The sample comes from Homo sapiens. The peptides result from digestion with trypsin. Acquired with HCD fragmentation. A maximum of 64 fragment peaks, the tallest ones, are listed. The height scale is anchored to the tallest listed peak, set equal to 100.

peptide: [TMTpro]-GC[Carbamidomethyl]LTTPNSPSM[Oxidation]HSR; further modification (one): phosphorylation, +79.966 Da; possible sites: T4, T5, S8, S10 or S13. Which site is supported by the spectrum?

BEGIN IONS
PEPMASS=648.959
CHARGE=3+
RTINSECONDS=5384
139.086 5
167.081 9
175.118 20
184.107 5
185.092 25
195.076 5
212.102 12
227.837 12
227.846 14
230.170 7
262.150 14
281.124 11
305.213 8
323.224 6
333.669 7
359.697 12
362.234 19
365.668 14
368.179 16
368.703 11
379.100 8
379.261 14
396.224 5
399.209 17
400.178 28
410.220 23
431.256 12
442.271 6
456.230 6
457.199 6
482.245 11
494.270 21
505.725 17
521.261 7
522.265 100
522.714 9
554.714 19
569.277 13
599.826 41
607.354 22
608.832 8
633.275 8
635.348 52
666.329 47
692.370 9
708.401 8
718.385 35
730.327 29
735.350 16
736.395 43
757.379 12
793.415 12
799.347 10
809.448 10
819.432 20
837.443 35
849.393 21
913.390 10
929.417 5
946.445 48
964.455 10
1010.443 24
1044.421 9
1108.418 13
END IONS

Placement on S8 fits y6++ at 365.668, y5 at 633.275 and y6 at 730.327; placement on S10 does not. Checked against y9++ at 554.714, b5 at 837.443 and y9 at 1108.418: S8 fits, no fit for T5. S8, not T4, is consistent with y9++ at 554.714, b4 at 736.395 and b5 at 837.443. The modification lies on S8, hence [TMTpro]-GC[Carbamidomethyl]LTTPNS[Phospho]PSM[Oxidation]HSR.

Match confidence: almost certain
Identified fragments: internal-PS-H2O (167.08); y1 (175.12); internal-PN-CO (184.11); internal-PS (185.09); internal-PN (212.10); y2 (262.15); cleaved tag (305.21); y6-CH4SO++ (333.67); b1 (362.23); y6++ (365.67); internal-PNS[Phospho] (379.10); y3 (399.21); y7-H3PO4++ (400.18); y8-H3PO4++ (457.20); y4-CH4SO (482.25); a2 (494.27); y9-H3PO4++ (505.73); b2 (522.27); y9-CH4SO++ (522.71); y9++ (554.71); y5-CH4SO (569.28); a3 (607.35); y5 (633.28); b3 (635.35); y6-CH4SO (666.33); a4 (708.40); b4-H2O (718.39); y6 (730.33); b4 (736.40); y7-H3PO4 (799.35); a5 (809.45); b5-H2O (819.43); b5 (837.44); y8-H3PO4 (913.39); y9-H3PO4 (1010.44); y9-CH4SO (1044.42); y9 (1108.42)